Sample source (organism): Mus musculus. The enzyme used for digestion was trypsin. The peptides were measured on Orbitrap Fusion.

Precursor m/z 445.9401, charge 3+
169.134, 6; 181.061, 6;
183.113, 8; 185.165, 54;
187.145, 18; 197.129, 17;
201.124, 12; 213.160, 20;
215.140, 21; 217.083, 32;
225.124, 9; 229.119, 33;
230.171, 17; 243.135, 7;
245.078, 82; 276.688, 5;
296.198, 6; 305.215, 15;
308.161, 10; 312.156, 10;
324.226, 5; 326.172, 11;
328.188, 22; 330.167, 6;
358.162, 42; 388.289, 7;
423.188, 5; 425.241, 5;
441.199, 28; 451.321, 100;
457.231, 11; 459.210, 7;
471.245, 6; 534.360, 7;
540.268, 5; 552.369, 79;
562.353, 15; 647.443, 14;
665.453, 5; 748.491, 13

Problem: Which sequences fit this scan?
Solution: VLDELTLTK[TMTpro]
Certainty: near certain, 99%

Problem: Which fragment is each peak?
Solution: a_2+ = 185.165; LT-CO internal = 187.145; LT-H2O internal = 197.129; LD-CO internal = 201.124; b_2+ = 213.160; LT internal = 215.140; DE-CO internal = 217.083; EL-H2O internal = 225.124; LD internal = 229.119; EL internal = 243.135; DE internal = 245.078; y_2++ = 276.688; tag ion = 305.215; y_3-H2O++ = 324.226; b_3+ = 328.188; LDE internal = 358.162; y_1+ = 451.321; b_4+ = 457.231; DELT internal = 459.210; LDEL internal = 471.245; y_2-H2O+ = 534.360; y_2+ = 552.369; y_3-H2O+ = 647.443; y_3+ = 665.453; y_4-H2O+ = 748.491

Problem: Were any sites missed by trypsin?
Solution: No site was missed.